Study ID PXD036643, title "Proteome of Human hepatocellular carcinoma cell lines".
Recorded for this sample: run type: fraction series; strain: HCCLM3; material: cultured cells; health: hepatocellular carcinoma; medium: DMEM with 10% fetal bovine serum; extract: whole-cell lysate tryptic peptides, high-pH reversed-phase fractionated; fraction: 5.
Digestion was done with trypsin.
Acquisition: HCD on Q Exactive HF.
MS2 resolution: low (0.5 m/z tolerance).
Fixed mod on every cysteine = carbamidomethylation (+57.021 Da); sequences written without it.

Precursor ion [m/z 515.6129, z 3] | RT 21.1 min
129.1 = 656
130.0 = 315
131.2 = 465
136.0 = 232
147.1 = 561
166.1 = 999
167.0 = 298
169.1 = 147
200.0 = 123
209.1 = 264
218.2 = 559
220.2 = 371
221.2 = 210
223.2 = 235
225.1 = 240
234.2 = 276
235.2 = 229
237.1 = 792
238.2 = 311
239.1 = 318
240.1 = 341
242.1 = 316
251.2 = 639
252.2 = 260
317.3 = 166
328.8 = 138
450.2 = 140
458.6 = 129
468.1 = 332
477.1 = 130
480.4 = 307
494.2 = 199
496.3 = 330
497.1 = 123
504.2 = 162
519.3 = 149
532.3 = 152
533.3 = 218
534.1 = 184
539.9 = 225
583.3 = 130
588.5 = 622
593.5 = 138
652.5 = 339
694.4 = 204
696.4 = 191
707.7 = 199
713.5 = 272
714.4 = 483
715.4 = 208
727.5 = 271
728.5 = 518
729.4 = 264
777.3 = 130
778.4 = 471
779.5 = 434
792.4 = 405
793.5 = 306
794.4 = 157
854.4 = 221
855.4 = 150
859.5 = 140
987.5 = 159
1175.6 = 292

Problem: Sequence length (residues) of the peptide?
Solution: Residues: 13.

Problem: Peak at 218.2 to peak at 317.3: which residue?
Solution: gap=99.1; residue=valine (V); residue mass=99.1

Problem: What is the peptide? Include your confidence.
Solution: LQKPSHCTIYVAK, probability 99%

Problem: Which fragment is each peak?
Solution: 147.1: y1, 218.2: y2, 317.3: y3, 480.4: y4, 593.5: y5, 694.4: y6, 854.4: y7, 496.3: y8++, 539.9: y9++, 1175.6: y10, 588.5: y10++, 652.5: y11++, 242.1: b2, 234.2: b4++, 477.1: b8++, 533.3: b9++, 129.1: y1-H2O, 200.0: y2-H2O, 450.2: b4-NH3, 136.0: imm. Y, 855.4: y7 isotope

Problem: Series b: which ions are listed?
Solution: b2, b4, b8 and b9.

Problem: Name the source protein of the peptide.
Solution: Leucine--tRNA ligase, cytoplasmic (LARS1, Q9P2J5), residues 930 to 942.

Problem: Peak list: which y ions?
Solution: y1, y2, y3, y4, y5, y6, y7, y8, y9, y10 and y11.